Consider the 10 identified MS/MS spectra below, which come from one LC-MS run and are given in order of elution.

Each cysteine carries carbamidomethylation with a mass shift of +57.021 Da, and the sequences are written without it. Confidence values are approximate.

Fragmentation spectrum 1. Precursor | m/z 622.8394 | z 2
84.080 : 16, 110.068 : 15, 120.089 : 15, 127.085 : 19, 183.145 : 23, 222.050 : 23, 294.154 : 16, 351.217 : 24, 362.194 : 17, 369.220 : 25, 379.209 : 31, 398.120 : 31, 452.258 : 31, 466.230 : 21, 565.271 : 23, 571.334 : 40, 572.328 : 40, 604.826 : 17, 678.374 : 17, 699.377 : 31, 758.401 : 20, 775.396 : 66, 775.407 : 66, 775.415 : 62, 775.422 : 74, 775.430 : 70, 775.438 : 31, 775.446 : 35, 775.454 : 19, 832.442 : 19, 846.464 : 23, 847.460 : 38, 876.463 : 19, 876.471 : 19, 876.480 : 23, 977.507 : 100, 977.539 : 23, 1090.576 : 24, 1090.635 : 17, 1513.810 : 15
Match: GPLTTPIGEGFR (secure)
What each peak is: 127.085 a2, 369.220 b4, 379.209 y3, 452.258 b5-H2O, 565.271 y5, 775.407 y7, 876.463 y8, 977.507 y9, 1090.576 y10

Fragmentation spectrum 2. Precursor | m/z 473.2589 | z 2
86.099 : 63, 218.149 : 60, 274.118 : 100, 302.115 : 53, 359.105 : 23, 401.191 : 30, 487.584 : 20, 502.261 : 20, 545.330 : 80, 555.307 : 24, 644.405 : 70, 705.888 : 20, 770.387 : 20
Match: DWVVLDAK (probable)
What each peak is: 86.099 Imm-L/I, 218.149 y2, 274.118 a2, 302.115 b2, 545.330 y5, 644.405 y6

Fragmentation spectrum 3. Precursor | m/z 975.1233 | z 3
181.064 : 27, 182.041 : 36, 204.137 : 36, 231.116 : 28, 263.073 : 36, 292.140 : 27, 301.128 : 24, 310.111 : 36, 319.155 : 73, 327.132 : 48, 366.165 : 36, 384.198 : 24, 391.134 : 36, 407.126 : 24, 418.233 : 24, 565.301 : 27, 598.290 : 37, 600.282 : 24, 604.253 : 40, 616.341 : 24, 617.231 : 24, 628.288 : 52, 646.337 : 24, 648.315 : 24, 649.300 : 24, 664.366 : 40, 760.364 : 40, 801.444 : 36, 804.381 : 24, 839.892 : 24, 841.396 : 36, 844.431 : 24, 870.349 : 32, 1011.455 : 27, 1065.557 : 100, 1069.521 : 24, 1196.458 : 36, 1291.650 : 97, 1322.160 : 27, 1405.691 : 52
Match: DM[+15.9949]QFNDTTAHIEVNPETYHVFVDGK (probable)
What each peak is: 204.137 y2, 263.073 b2, 327.132 b3-CH4SO, 391.134 b3, 418.233 y4, 565.301 y5, 646.337 y11 2+, 664.366 y6, 801.444 y7, 1065.557 y9, 1291.650 y11, 1322.160 y23-H2O 2+, 1405.691 y12

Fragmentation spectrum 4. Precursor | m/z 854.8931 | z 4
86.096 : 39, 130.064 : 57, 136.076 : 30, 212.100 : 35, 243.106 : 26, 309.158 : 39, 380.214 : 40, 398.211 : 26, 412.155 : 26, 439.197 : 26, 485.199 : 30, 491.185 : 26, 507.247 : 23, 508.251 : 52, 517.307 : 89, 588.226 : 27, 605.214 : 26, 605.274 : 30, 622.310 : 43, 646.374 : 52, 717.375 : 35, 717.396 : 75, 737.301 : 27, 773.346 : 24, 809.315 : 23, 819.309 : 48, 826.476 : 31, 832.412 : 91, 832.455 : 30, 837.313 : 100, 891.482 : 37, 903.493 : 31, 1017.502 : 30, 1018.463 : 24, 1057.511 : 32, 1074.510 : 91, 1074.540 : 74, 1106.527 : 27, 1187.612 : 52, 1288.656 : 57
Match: NPDYDMTPPNAQNPSANDWTLGNADAEGTLAR (probable)
What each peak is: 86.096 Imm-L/I, 136.076 Imm-Y, 212.100 b2, 309.158 internal-PPN, 485.199 internal-PSAND, 508.251 internal-PPNAQ, 517.307 y5, 605.214 b5, 717.396 y7, 809.315 a7, 819.309 b7-H2O, 832.412 y8, 837.313 b7, 1017.502 y10, 1057.511 y11-NH3, 1074.510 y11, 1187.612 y12, 1288.656 y13

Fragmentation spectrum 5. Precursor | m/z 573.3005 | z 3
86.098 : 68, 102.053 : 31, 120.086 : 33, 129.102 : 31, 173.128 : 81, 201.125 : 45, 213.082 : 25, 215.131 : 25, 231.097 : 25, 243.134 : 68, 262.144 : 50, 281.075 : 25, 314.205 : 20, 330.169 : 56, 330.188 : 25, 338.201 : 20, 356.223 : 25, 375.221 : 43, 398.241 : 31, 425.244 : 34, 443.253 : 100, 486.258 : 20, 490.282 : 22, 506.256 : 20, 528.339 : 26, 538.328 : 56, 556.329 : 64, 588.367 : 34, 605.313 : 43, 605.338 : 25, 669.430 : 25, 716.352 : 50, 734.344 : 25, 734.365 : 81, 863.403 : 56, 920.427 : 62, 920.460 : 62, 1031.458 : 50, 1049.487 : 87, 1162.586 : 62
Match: SIELIIEGEETELDK (secure)
What each peak is: 86.098 Imm-L/I, 129.102 y1-H2O, 173.128 a2, 201.125 b2, 243.134 internal-IE, 262.144 y2, 330.169 b3, 356.223 internal-IEL, 375.221 y3, 425.244 b4-H2O, 443.253 b4, 486.258 y4-H2O, 528.339 a5, 538.328 b5-H2O, 556.329 b5, 605.313 y5, 669.430 b6, 716.352 y6-H2O, 734.365 y6, 863.403 y7, 920.427 y8, 1031.458 y9-H2O, 1049.487 y9

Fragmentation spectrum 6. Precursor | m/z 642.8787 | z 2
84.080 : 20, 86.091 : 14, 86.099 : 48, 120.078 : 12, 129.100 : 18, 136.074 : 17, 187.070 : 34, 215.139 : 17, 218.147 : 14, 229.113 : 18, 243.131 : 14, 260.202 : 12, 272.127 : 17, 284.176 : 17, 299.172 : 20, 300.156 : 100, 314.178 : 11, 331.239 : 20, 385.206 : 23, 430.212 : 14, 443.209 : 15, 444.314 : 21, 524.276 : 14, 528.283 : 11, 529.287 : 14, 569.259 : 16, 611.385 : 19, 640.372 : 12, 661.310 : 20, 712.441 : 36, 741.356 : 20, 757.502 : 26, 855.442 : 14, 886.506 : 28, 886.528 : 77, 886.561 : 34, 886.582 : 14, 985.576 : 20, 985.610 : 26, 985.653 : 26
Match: DALVEIEAIAIK (probable)
What each peak is: 84.080 Imm-K-NH3, 86.099 Imm-L/I, 187.070 b2, 300.156 b3, 331.239 y3, 385.206 internal-EAIA, 444.314 y4, 886.528 y8, 985.576 y9

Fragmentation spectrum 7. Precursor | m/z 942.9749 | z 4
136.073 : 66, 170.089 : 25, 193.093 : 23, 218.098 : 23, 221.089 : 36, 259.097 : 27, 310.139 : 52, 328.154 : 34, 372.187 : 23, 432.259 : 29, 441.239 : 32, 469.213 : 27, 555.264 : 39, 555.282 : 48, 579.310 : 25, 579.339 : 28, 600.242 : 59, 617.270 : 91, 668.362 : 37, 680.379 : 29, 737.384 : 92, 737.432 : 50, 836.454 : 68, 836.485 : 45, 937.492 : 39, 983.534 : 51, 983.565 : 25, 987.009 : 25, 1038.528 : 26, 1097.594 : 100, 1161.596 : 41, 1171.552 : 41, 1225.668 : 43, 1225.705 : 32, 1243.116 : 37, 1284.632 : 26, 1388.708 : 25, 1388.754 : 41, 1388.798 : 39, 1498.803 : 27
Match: NMSGNLPETINIYGYEVSGNVQYKNFVGTFSVAR (probable)
What each peak is: 136.073 Imm-Y, 218.098 a2, 310.139 internal-PET-H2O, 328.154 internal-PET, 372.187 internal-SGNL, 432.259 y4, 441.239 internal-LPET, 555.282 internal-PETIN, 579.339 y5, 600.242 b6-NH3, 617.270 b6, 668.362 internal-PETINI, 680.379 y6, 737.384 y7, 836.454 y8, 937.492 y17 2+, 983.534 y9, 987.009 y18 2+, 1097.594 y10, 1161.596 y21 2+, 1171.552 b11, 1225.668 y11, 1243.116 y22 2+, 1284.632 b12, 1388.754 y12, 1498.803 y13-H2O

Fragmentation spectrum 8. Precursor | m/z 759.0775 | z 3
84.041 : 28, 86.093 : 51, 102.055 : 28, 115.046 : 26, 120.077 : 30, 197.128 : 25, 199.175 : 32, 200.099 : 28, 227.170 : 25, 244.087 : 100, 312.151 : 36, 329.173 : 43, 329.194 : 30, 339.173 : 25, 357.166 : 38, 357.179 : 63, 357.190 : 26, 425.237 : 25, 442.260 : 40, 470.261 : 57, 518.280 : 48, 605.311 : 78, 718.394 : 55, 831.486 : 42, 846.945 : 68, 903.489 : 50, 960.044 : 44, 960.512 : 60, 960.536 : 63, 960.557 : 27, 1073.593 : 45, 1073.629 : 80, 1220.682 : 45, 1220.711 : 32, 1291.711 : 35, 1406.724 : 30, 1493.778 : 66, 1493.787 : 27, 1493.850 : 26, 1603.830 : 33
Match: GGEILIAQSDAFLELISHYAK (secure)
What each peak is: 102.055 Imm-E, 339.173 b4-H2O, 357.179 b4, 470.261 b5, 518.280 y4, 605.311 y5, 718.394 y6, 831.486 y7, 846.945 y15 2+, 903.489 y16 2+, 960.044 y17 2+, 960.512 y8, 1073.593 y9, 1220.682 y10, 1291.711 y11, 1406.724 y12, 1493.778 y13, 1603.830 y14-H2O

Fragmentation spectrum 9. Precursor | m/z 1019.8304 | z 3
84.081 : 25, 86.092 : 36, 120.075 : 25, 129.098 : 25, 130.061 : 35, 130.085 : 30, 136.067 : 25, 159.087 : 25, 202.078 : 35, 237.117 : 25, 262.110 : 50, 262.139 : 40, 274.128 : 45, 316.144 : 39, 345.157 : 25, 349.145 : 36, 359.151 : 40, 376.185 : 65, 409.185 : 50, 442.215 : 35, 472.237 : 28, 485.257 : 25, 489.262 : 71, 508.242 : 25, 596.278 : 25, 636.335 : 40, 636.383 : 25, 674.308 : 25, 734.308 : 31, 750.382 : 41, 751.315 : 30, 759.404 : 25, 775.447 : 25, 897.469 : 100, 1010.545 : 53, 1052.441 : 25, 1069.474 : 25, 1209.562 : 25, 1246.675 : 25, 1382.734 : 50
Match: SNFFNSASDVWTYGVGSDLLFNFINDK (probable)
What each peak is: 84.081 Imm-K-NH3, 130.085 y1-NH3, 262.139 y2, 349.145 b3, 359.151 y3-NH3, 376.185 y3, 409.185 internal-NFF, 472.237 y4-NH3, 489.262 y4, 636.335 y5, 750.382 y6, 751.315 b7-NH3, 1010.545 y8, 1052.441 b10-NH3, 1069.474 b10

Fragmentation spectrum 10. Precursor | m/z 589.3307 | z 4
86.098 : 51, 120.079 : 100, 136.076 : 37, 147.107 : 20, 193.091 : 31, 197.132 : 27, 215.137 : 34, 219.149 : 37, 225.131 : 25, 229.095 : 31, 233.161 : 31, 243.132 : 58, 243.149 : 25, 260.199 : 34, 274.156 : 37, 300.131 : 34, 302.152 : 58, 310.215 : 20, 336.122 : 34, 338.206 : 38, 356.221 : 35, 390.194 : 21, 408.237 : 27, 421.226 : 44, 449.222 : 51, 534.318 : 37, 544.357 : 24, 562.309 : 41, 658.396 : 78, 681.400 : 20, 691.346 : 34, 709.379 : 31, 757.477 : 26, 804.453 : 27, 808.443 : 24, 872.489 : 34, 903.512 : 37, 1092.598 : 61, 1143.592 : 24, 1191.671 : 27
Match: ELIVPGFFIFVGYDVNNAVLK (probable)
What each peak is: 86.098 Imm-L/I, 120.079 Imm-F, 136.076 Imm-Y, 215.137 a2, 243.132 b2, 260.199 y2, 300.131 internal-NNA, 302.152 internal-PGF, 310.215 internal-IVP, 336.122 internal-GYD, 338.206 b3-H2O, 356.221 b3, 449.222 internal-PGFF, 544.357 y5, 562.309 internal-PGFFI, 658.396 y6, 709.379 internal-PGFFIF, 757.477 y7, 872.489 y8, 903.512 b8, 1092.598 y10

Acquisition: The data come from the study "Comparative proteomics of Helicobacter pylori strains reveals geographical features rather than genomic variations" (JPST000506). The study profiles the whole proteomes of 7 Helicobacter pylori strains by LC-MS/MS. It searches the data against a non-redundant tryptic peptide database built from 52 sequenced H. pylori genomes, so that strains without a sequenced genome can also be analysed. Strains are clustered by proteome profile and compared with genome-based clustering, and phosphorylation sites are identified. Sample conditions: organism: Helicobacter pylori. The proteins were cleaved with trypsin.